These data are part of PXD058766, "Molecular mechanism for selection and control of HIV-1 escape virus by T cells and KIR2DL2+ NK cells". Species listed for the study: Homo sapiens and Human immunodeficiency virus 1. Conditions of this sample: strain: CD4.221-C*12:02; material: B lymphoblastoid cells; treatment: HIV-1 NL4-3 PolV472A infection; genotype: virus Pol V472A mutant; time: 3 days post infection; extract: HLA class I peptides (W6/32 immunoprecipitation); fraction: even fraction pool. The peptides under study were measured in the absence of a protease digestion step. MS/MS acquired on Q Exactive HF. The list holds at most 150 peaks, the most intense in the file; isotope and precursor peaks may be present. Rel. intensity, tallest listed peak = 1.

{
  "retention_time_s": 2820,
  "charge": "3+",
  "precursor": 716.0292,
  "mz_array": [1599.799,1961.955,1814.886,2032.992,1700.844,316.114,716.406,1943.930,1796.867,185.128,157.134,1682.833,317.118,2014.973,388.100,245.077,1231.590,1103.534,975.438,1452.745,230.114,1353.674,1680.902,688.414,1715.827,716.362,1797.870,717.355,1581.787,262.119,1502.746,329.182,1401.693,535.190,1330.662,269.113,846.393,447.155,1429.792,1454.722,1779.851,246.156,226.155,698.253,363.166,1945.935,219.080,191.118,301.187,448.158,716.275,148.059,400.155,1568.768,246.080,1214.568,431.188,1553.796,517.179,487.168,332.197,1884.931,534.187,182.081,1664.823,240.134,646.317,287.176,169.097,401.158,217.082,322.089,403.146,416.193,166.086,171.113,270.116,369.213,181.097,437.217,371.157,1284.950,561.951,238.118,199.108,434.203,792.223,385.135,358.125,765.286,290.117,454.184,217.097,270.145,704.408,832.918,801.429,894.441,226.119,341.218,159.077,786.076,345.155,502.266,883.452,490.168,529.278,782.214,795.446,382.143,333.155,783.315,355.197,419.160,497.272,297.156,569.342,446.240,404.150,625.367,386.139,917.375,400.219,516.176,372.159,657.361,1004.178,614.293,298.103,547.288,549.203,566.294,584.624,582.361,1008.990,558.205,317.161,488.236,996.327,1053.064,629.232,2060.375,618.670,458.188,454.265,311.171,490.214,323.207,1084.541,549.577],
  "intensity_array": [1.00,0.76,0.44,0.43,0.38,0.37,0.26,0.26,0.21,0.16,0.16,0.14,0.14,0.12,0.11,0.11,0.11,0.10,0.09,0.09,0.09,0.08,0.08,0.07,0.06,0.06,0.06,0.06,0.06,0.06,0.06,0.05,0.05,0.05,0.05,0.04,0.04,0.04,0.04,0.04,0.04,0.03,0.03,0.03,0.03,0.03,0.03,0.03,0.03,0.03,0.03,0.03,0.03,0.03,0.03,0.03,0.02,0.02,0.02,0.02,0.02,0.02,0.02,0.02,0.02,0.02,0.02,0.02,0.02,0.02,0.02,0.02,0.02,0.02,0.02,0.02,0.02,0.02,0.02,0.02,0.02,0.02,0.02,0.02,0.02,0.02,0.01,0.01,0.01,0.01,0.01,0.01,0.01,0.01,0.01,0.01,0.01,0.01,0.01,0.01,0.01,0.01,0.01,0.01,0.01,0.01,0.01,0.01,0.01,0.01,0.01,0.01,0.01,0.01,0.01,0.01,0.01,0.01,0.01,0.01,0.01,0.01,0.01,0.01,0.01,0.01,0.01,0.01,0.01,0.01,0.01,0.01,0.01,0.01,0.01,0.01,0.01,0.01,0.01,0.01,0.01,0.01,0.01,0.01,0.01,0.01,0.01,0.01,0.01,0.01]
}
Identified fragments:
m/z 148.059: y1
m/z 157.134: a2
m/z 171.113: int(AV)
m/z 181.097: int(TP-H2O)
m/z 185.128: b2
m/z 199.108: int(TP)
m/z 262.119: int(FN)
m/z 270.145: int(PTA)
m/z 332.197: b3
m/z 333.155: int(AFN)
m/z 345.155: int(FNT-H2O)
m/z 363.166: int(FNT)
m/z 369.213: int(PTAV)
m/z 400.219: int(TAVQ)
m/z 434.203: int(AFNT)
m/z 446.240: b4
m/z 490.214: y4
m/z 497.272: int(PTAVQ)
m/z 529.278: b5-H2O
m/z 547.288: b5
m/z 625.367: int(PTAVQK)
m/z 646.317: y5
m/z 846.393: y7
m/z 975.438: y8
m/z 1103.534: y9
m/z 1214.568: y10-NH3
m/z 1231.590: y10
m/z 1330.662: y11
m/z 1401.693: y12
m/z 1502.746: y13
m/z 1581.787: y14-H2O
m/z 1599.799: y14
m/z 1682.833: y15-H2O
m/z 1700.844: y15
m/z 1796.867: y16-H2O
m/z 1797.870: y16-H2O iso1
m/z 1814.886: y16
m/z 1943.930: y17-H2O
m/z 1961.955: y17
m/z 2014.973: y18-H2O
m/z 2032.992: y18
Best hit: IAFNTPTAVQKEEARQDVE - firm, 99%
Formula: C92H148N26O33
Source protein: Integral membrane protein 2A (ITM2A, O43736)
Location: 4-22
Organism: Homo sapiens
Neutral mass: 2145.066 Da